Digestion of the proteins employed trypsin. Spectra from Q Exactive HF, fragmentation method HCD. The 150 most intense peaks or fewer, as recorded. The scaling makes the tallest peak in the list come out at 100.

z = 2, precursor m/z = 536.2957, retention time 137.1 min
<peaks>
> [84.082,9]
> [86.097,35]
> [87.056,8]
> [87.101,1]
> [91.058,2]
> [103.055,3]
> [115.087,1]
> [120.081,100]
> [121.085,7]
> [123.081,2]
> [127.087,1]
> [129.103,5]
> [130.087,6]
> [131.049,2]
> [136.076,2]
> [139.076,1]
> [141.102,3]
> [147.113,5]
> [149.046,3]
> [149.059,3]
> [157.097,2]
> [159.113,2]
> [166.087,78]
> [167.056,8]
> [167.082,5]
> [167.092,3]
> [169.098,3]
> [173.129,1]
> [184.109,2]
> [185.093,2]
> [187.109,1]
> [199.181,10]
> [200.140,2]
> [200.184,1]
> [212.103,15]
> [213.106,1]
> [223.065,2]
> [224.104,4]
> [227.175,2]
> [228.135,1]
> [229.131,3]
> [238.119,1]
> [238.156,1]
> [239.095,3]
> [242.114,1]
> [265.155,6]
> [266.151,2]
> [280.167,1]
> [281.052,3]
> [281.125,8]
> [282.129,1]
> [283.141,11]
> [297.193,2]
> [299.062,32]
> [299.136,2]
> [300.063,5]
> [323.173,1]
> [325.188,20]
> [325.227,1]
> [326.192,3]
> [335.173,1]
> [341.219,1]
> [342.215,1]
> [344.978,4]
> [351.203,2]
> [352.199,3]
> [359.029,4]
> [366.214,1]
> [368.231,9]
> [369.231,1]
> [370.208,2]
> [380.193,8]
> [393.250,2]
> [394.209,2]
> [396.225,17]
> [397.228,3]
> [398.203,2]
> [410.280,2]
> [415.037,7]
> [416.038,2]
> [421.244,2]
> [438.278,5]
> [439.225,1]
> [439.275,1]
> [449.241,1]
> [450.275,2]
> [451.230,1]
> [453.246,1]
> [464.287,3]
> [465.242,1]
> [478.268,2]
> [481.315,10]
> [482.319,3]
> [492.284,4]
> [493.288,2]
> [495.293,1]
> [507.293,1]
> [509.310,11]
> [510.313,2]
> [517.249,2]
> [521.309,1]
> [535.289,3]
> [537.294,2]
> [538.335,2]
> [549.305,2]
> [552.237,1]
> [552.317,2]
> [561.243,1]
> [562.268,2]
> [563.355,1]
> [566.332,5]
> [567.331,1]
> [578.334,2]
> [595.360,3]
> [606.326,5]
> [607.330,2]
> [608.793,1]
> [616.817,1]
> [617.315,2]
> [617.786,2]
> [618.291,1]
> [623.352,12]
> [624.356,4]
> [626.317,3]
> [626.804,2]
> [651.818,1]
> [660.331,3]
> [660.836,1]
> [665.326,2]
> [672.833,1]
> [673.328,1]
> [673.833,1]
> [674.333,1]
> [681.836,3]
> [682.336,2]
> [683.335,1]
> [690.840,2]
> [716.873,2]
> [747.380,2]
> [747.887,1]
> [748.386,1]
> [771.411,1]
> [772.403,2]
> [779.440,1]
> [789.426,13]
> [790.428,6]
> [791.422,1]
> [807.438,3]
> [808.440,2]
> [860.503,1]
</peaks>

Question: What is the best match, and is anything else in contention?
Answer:
* APNLLGGPSVF, probability 0.99

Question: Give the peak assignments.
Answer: 86.097: imm(L/I), 87.056: imm(N), 87.101: imm(L/I) isotope, 120.081: imm(F), 121.085: imm(F) isotope, 141.102: a(2), 157.097: int. PS-CO, 159.113: int. SV-CO, 166.087: y(1), 167.082: int. PS-H2O, 167.092: y(1) isotope, 169.098: b(2), 184.109: int. PN-CO, 185.093: int. PS, 187.109: int. SV, 199.181: int. LL-CO, 200.140: int. NL-CO, 200.184: int. LL-CO isotope, 212.103: int. PN, 213.106: int. PN isotope, 224.104: int. GPS-H2O, 227.175: int. LL, 228.135: int. NL, 242.114: int. GPS, 265.155: y(2), 283.141: b(3), 299.136: int. GGPS, 325.188: int. PNL, 326.192: int. PNL isotope, 341.219: int. NLL, 368.231: a(4), 369.231: a(4) isotope, 396.225: b(4), 397.228: b(4) isotope, 449.241: y(4), 481.315: a(5), 482.319: a(5) isotope, 492.284: b(5)-NH3, 493.288: b(5)-NH3 isotope, 495.293: int. PNLLG, 509.310: b(5), 510.313: b(5) isotope, 538.335: a(6), 549.305: b(6)-NH3, 552.317: int. PNLLGG, 566.332: b(6), 567.331: b(6) isotope, 595.360: a(7), 606.326: b(7)-NH3, 607.330: b(7)-NH3 isotope, 623.352: b(7), 624.356: b(7) isotope, 779.440: a(9), 789.426: b(9)-H2O, 790.428: b(9)-H2O isotope, 807.438: b(9), 808.440: b(9) isotope

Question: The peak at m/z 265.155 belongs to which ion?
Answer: mz=265.155; ion=y(2); description=the last 2 residues (VF), charge 1+